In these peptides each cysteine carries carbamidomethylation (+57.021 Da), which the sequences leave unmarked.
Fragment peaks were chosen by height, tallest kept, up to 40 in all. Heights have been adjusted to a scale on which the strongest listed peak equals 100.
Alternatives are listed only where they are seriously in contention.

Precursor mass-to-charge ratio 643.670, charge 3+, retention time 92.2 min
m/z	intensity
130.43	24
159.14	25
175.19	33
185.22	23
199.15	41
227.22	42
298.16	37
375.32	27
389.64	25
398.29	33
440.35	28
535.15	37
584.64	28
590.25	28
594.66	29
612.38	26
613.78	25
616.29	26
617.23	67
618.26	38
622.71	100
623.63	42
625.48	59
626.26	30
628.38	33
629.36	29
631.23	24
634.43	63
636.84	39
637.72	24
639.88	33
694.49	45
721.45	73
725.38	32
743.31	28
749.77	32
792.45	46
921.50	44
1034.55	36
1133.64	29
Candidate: LLAAPSATAVLEAWCAER
Assignment confidence: firm
Alternative assignments: none in contention
Intensity explained: 37%; Cleavages seen: 12 of 17; Precursor neutral mass: 1927.988 Da; Residues whose order the peaks leave open: P5-T8, A16-E17
Explained peaks:
- y5, 721.45
- y6, 792.45
- y7, 921.50
- b2, 227.22
- a2, 199.15
- y4, 535.15
- b3, 298.16
- y8, 1034.55
- y1, 175.19
- b8, 725.38
- y9, 1133.64
- y3, 375.32
- Imm-W, 159.14
- b9-H2O++, 389.64
- b4++, 185.22

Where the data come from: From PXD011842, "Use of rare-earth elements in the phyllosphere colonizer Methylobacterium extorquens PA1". The specimen is from Methylorubrum extorquens PA1. The sample: strain: PA1; material: bacterial cells; setting: in planta (Arabidopsis thaliana phyllosphere). Proteolysis was carried out with trypsin. Acquisition details: instrument Orbitrap Fusion, fragmentation HCD. Fragment masses are of low resolution, good to about 0.5 m/z.